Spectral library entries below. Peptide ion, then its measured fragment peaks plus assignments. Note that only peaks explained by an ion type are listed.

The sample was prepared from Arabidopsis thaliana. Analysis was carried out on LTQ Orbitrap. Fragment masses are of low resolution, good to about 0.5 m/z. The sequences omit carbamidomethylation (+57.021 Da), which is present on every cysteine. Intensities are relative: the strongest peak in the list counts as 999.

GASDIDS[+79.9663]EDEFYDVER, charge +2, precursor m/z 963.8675
403.37 Th, 250 y3+
404.42 Th, 46 y3+ 13C
444.53 Th, 76 b5+
518.51 Th, 360 y4+
519.36 Th, 77 y4+ 13C
559.43 Th, 71 b6+
681.54 Th, 459 y5+
682.46 Th, 124 y5+ 13C
828.50 Th, 278 y6+
829.61 Th, 134 y6+ 13C
915.19 Th, 999 precursor-H3PO4++
1001.45 Th, 133 b10-H3PO4+
1071.43 Th, 41 a10+
1148.40 Th, 122 b11-H3PO4+
1311.55 Th, 121 b12-H3PO4+
1312.45 Th, 60 b12-H3PO4+ 13C
1368.64 Th, 194 y10+
1369.56 Th, 43 y10+ 13C
1385.65 Th, 121 y11-H3PO4+
1386.74 Th, 68 y11-H3PO4+ 13C
1483.77 Th, 97 y11+
1524.67 Th, 61 b13+
1525.73 Th, 146 b14-H3PO4+
1623.55 Th, 50 b14+
1654.83 Th, 60 b15-H3PO4+
P(correct): 98%

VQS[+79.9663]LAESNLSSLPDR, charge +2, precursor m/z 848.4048
387.25 Th, 641 y3+
388.37 Th, 90 y3+ 13C
410.18 Th, 56 b4-H3PO4+
481.40 Th, 98 b5-H3PO4+
500.39 Th, 199 y4+
587.61 Th, 208 y5+
588.58 Th, 57 y5+ 13C
610.41 Th, 113 b6-H3PO4+
674.60 Th, 275 y6+
675.61 Th, 43 y6+ 13C
787.52 Th, 55 y7+
795.61 Th, 41 b7+
799.84 Th, 999 precursor-H3PO4++
839.81 Th, 130 precursor-H2O++
901.52 Th, 63 y8+
924.50 Th, 116 b9-H3PO4+
988.73 Th, 228 y9+
1022.62 Th, 63 b9+
1109.59 Th, 54 b10+
1117.65 Th, 130 y10+
1188.74 Th, 169 y11+
1211.81 Th, 145 b12-H3PO4+
1212.75 Th, 58 b12-H3PO4+ 13C
1291.61 Th, 225 b12-H2O+
1309.62 Th, 173 b12+
1310.59 Th, 75 b12+ 13C
1468.92 Th, 54 y13+
P(correct): 99%

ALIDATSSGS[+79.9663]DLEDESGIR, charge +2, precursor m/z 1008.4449
432.49 Th, 294 y4+
561.61 Th, 492 y5+
805.58 Th, 389 y7+
806.44 Th, 235 y7+ 13C
916.52 Th, 309 y17++
918.72 Th, 333 y8+
959.50 Th, 999 precursor-H3PO4++
1200.54 Th, 290 y10+
1211.55 Th, 287 b12+
1257.47 Th, 245 y11+
1333.87 Th, 547 y13-H3PO4+
1340.59 Th, 459 b13+
1344.95 Th, 220 y12+
1431.70 Th, 490 y13+
P(correct): 95%

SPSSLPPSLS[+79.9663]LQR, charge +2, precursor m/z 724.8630
341.21 Th, 36 b4-H2O+
444.41 Th, 56 a5+
454.32 Th, 304 b5-H2O+
455.29 Th, 47 b5-H2O+ 13C
472.34 Th, 161 b5+
676.12 Th, 496 precursor-H3PO4++
685.45 Th, 36 y6-H3PO4+
782.54 Th, 30 y7-H3PO4+
783.48 Th, 72 y6+
848.45 Th, 25 b9-H2O+
866.40 Th, 29 b9+
879.68 Th, 317 y8-H3PO4+
880.78 Th, 187 y8-H3PO4+ 13C
977.63 Th, 999 y8+
978.64 Th, 410 y8+ 13C
1090.59 Th, 61 y9+
1177.82 Th, 31 y10+
P(correct): 95%